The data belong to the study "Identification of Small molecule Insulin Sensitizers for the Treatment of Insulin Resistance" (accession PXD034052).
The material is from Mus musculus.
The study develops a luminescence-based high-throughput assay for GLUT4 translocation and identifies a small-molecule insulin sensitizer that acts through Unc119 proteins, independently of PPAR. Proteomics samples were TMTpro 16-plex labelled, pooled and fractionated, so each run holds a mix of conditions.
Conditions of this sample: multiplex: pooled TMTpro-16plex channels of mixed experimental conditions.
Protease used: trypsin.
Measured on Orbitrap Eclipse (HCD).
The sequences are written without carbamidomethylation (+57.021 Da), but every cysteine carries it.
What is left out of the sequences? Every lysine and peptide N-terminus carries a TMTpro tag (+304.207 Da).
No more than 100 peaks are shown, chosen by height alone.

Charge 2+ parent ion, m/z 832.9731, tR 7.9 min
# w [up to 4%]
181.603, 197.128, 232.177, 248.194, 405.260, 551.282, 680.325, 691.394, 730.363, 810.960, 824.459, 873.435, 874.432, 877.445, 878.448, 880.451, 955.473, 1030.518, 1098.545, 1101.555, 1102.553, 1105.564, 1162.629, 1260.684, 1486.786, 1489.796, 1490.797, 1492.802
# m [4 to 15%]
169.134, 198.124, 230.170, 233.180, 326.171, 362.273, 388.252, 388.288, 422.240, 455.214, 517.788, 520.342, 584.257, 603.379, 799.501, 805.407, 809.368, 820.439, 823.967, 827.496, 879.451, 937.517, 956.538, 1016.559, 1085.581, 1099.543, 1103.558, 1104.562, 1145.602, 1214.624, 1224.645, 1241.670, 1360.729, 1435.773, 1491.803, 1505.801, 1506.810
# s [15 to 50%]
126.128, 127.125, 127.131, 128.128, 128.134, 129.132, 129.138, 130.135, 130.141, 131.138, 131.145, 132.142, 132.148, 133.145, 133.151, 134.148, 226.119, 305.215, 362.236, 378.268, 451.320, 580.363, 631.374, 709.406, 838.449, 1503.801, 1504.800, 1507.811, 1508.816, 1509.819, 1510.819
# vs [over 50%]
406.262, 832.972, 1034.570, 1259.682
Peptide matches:
1) TPQPVEEEK | confident
Modifications: only the fixed ones
Error: +2.3 ppm
Bond coverage: 8 of 8
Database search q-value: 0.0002
Protein match: Small integral membrane protein 12 (Smim12, Q78RX3)
Residues: 39-47
Protein's organism: Mus musculus
Order not shown by the fragments: none
What each peak is:
  126.128 tag reporter
  127.125 tag reporter
  127.131 tag reporter
  128.128 tag reporter
  128.134 tag reporter
  129.132 tag reporter
  129.138 tag reporter
  130.135 tag reporter
  130.141 tag reporter
  131.138 tag reporter
  131.145 tag reporter
  132.142 tag reporter
  132.148 tag reporter
  133.145 tag reporter
  133.151 tag reporter
  134.148 tag reporter
  169.134 int. PV-CO
  197.128 int. PV
  198.124 int. PQ-CO
  226.119 int. PQ
  305.215 whole tag
  326.171 int. PVE
  378.268 a1
  406.262 b1
  422.240 int. PQPV
  451.320 y1
  455.214 int. PVEE
  517.788 y6 2+
  551.282 int. PQPVE
  580.363 y2
  584.257 int. PVEEE
  603.379 a3
  631.374 b3
  680.325 int. PQPVEE
  691.394 y3-H2O
  709.406 y3
  799.501 a5
  820.439 y4-H2O
  823.967 prec-H2O 2+
  827.496 b5
  832.972 prec 2+
  838.449 y4
  937.517 y5
  956.538 b6
  1016.559 y6-H2O
  1034.570 y6
  1085.581 b7
  1145.602 y7-NH3
  1162.629 y7
  1214.624 b8
  1241.670 y8-H2O
  1259.682 y8
  1260.684 y8 isotope